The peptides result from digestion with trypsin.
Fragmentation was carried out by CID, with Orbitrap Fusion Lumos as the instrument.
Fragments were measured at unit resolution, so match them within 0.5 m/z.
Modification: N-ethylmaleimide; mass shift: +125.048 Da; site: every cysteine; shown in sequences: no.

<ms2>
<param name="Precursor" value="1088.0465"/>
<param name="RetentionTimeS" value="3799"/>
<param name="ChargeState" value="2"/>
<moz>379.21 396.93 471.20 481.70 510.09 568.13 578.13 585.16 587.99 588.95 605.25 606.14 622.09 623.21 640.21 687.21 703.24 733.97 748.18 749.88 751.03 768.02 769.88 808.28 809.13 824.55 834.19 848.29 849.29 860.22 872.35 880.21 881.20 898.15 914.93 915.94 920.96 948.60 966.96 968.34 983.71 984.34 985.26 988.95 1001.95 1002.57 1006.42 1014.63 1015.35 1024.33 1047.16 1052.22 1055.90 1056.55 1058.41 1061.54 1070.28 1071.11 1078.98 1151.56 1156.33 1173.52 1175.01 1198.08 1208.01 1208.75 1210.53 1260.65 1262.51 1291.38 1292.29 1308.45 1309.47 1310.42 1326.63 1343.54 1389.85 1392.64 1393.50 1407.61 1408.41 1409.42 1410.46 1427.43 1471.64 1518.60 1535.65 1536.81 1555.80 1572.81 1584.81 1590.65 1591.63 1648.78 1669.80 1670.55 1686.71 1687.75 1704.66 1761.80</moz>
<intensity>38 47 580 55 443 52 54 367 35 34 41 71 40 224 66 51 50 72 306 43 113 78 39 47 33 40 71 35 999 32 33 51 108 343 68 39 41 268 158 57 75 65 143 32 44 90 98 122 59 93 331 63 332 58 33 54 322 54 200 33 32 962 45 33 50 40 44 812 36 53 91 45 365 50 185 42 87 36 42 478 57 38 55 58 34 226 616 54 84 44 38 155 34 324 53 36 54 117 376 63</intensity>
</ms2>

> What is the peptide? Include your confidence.
* QNGNLLQM(+15.99)SPQVTYNPNLK, firm

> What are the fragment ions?
849.29 y7 | 1173.52 y10 | 1260.65 y11 | 1535.65 y13 | 471.20 y4 | 1407.61 y12 | 510.09 b5-NH3 | 1704.66 b15 | 585.16 y5 | 1648.78 y14 | 748.18 y6 | 948.60 y8 | 1518.60 y13-NH3 | 623.21 b6-NH3 | 1078.98 parent-H2O(2+) | 1326.63 b12 | 966.96 y17(2+) | 1590.65 b14 | 985.26 b9-NH3 | 1687.75 b15-NH3 | 881.20 y15(2+) | 1024.33 y18(2+) | 1002.57 b9 | 640.21 b6 | 984.34 b9-H2O | 1761.80 y15 | 1536.81 y13+i | 1686.71 b15-H2O | 568.13 y5-NH3 | 1308.45 b12-H2O | 1210.53 b11-NH3 | 1591.63 b14+i | 1058.41 y9-H2O